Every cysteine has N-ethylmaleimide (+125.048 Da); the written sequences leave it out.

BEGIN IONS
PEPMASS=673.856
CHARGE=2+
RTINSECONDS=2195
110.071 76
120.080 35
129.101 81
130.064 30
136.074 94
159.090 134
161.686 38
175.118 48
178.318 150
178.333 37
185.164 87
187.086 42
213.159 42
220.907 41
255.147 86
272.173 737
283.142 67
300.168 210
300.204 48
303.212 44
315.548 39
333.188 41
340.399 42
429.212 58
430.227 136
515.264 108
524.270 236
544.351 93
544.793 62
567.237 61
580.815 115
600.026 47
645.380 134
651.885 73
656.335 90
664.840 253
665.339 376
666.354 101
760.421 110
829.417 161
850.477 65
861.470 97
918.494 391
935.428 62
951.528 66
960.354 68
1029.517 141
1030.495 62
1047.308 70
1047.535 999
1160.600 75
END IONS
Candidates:
1. WIEGTTDQLRK (99%)
Modifications: none; Molecular formula: C59H95N17O19; Monoisotopic mass: 1345.6990 Da; Share of listed intensity explained: 66%; Precursor neutral mass: 1345.697 Da; Order not shown by the fragments: T6-D7, Q8-L9, R10-K11
Ions assigned:
| m/z | ion |
|---|---|
| 129.101 | y1-H2O |
| 159.090 | W immonium |
| 272.173 | a2 |
| 300.168 | b2 |
| 303.212 | y2 |
| 429.212 | b3 |
| 515.264 | y9-H2O++ |
| 524.270 | y9++ |
| 544.351 | y4 |
| 580.815 | y10++ |
| 664.840 | p-H2O++ |
| 665.339 | p-NH3++ |
| 760.421 | y6 |
| 861.470 | y7 |
| 918.494 | y8 |
| 1029.517 | y9-H2O |
| 1030.495 | y9-NH3 |
| 1047.535 | y9 |
| 1160.600 | y10 |

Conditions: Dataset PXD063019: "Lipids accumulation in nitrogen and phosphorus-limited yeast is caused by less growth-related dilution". Organisms in this study: Yarrowia lipolytica and Rhodotorula toruloides. Sample details: strain: IFO0880; material: cells; method: label-free data-dependent acquisition, Orbitrap Fusion Lumos. Digestion enzyme: trypsin. Ions fragmented via HCD.